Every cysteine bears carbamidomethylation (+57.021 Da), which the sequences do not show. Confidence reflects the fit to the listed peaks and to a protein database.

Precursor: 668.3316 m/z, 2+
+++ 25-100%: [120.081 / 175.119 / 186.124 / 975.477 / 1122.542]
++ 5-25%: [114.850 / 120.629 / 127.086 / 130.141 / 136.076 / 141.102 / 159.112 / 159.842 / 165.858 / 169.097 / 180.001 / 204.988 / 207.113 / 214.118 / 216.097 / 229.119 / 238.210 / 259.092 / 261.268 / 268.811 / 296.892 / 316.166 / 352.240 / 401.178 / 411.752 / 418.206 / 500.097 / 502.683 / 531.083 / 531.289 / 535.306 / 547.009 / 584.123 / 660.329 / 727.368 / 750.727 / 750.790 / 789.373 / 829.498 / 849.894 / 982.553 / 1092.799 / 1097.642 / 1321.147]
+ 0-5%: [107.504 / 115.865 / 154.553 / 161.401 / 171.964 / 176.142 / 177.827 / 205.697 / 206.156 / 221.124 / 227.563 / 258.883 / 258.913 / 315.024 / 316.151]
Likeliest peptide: NVFSVEEINER
Chance of being right: 0.99
Modified residues: none; Formula: C57H90N16O21; Matched intensity: 49%; Cleavages seen: 7 of 10; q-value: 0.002; Protein match: Uncharacterized protein (MGAL_10B031780, A0A8B6FAD6); Position in protein: 649-659; Measured neutral mass: 1334.649 Da; Order not fixed by the main ion series: N1-V2, S4-V5, N9-E10
Annotated peaks: [(175.12, "y1"), (418.21, "y3"), (531.29, "y4"), (660.33, "y5"), (789.37, "y6"), (975.48, "y8"), (1122.54, "y9"), (214.12, "b2"), (401.18, "y3-NH3"), (186.12, "a2"), (229.12, "internal VE"), (259.09, "internal EE"), (316.15, "internal SVE"), (120.08, "Imm-F")]

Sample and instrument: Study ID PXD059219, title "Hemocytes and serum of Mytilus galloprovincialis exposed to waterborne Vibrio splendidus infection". Species: Mytilus galloprovincialis. The sample: run type: fraction series; material: hemocytes; tmt mix: 5 control and 5 Vibrio splendidus infected pools; fraction: high pH fraction 1. Protease: trypsin. Instrument: LTQ Orbitrap Elite.